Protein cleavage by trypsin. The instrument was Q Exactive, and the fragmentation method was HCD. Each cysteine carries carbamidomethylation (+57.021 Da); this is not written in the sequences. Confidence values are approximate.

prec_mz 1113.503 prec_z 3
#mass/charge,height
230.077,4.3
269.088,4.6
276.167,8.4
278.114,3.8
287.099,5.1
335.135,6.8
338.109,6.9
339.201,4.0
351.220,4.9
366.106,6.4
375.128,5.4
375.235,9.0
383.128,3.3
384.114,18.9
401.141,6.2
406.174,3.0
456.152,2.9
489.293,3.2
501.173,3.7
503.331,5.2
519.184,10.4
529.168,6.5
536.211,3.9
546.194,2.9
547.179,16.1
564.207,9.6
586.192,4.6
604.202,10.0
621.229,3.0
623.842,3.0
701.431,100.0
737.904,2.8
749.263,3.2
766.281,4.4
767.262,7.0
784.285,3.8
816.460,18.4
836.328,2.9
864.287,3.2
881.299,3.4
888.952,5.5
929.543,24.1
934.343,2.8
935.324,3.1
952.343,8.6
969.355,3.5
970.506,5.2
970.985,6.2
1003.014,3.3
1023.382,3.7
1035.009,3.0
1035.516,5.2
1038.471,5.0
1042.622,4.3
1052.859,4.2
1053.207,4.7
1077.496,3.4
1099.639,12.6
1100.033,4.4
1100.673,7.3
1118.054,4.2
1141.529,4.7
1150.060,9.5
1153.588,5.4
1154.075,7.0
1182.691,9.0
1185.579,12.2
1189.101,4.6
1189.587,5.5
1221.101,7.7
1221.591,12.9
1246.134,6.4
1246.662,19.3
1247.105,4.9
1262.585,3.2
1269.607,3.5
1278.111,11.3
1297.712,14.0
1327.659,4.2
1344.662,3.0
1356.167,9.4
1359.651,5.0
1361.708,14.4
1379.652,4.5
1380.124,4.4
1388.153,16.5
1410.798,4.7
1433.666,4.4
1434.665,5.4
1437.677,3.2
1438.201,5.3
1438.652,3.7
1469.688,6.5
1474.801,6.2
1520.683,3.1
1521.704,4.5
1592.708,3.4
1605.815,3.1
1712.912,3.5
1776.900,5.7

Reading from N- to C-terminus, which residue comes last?
R, that is, arginine.

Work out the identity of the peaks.
m/z 276.17: y2 +TR
m/z 375.24: y3 +V
m/z 503.33: y4 +K
m/z 701.43: y6 +PT
m/z 351.22: y6^2
m/z 816.46: y7 +D
m/z 929.54: y8 +L
m/z 1042.62: y9 +I
m/z 1099.64: y10 +G
m/z 623.84: y11^2 +M[Oxidation]
m/z 1361.71: y12 +D
m/z 1474.80: y13 +I
m/z 737.90: y13^2
m/z 1605.82: y14 +M
m/z 1776.90: y16 +GN
m/z 888.95: y16^2
m/z 1035.01: y18^2 +EY
m/z 1150.06: y20^2 +TE
m/z 1185.58: y21^2 +A
m/z 1221.10: y22^2 +A
m/z 1278.11: y23^2 +N
m/z 1359.65: y24^2 +Y
m/z 1388.15: y25^2 +G
m/z 1469.69: y26^2 +Y
m/z 230.08: b3 +GGD
m/z 287.10: b4 +G
m/z 401.14: b5 +N
m/z 564.21: b6 +Y
m/z 621.23: b7 +G
m/z 784.29: b8 +Y
m/z 1182.69: y11-64
m/z 1297.71: y12-64
m/z 1410.80: y13-64
m/z 1712.91: y16-64
m/z 1003.01: y18-64^2
m/z 1118.05: y20-64^2
m/z 1141.53: y20-17^2
m/z 1269.61: y23-17^2
m/z 1379.65: y25-17^2
m/z 1437.68: y26-64^2
m/z 269.09: b4-18
m/z 383.13: b5-18
m/z 384.11: b5-17
m/z 546.19: b6-18
m/z 547.18: b6-17
m/z 604.20: b7-17
m/z 766.28: b8-18
m/z 767.26: b8-17
m/z 881.30: b9-17
m/z 952.34: b10-17
m/z 1023.38: b11-17
m/z 536.21: a6
m/z 278.11: NY internal
m/z 335.14: GNY internal
m/z 406.17: GYNA internal
m/z 1035.52: y18^2 iso1

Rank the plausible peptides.
GGDGNYGYNAATEEYGNMIDM[Oxidation]GILDPTKVTR - near certain

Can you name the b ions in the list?
b3, b4, b5, b6, b7 and b8.

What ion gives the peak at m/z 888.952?
m/z 888.952, ion y16^2, the last 16 residues (GNMIDMGILDPTKVTR), charge 2+.

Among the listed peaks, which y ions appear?
y2, y3, y4, y6, y7, y8, y9, y10, y11, y12, y13, y14, y16, y18, y20, y21, y22, y23, y24, y25 and y26.

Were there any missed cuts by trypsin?
1: after K28.